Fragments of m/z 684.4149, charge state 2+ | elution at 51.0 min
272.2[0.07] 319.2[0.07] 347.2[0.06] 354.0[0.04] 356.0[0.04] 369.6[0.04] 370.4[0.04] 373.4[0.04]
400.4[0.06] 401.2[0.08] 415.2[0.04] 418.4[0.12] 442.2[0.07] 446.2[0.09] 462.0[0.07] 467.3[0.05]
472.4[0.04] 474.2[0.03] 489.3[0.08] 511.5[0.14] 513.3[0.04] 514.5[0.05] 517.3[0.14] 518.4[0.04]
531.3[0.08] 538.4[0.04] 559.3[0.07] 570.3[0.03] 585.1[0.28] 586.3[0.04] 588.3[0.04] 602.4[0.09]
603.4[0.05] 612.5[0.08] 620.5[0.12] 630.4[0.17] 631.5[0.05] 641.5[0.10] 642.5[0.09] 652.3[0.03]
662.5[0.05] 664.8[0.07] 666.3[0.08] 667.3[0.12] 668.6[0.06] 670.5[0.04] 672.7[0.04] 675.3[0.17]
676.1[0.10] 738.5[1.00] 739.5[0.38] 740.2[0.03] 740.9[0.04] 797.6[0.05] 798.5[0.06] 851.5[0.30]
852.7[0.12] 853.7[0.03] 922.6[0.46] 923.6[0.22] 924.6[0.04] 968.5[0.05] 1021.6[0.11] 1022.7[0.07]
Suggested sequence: GAAFVALPQLKPR
ID confidence: likely, 75%
Other possibilities: GAAFVALPQIKPR, unlikely, 20%
Observed mass: 1366.815 Da
Assigned peaks (first sequence): 272.2 = y2, 400.4 = y3, 513.3 = y4, 641.5 = y5, 738.5 = y6, 851.5 = y7, 922.6 = y8, 1021.6 = y9, 511.5 = y9 2+, 585.1 = y10 2+, 620.5 = y11 2+, 347.2 = b4, 446.2 = b5, 517.3 = b6, 630.4 = b7, 968.5 = b10, 319.2 = a4, 489.3 = a6, 602.4 = a7, 675.3 = precursor-H2O 2+, 518.4 = b6 isotope, 631.5 = b7 isotope, 739.5 = y6 isotope, 852.7 = y7 isotope, 923.6 = y8 isotope, 1022.7 = y9 isotope

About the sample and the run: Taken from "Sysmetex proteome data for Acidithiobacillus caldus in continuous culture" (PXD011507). The sample is from Acidithiobacillus caldus. Conditions of this sample: strain: DSM 8584; genome: GCF_000175575.2; setting: axenic continuous culture, 38 °C; medium: Mackintosh basal salt medium with 5 mM potassium tetrathionate, pH 2.0. The digestion used trypsin. The instrument was LTQ Orbitrap Elite, and the fragmentation method was CID. Fragment m/z values are accurate only to about 0.5.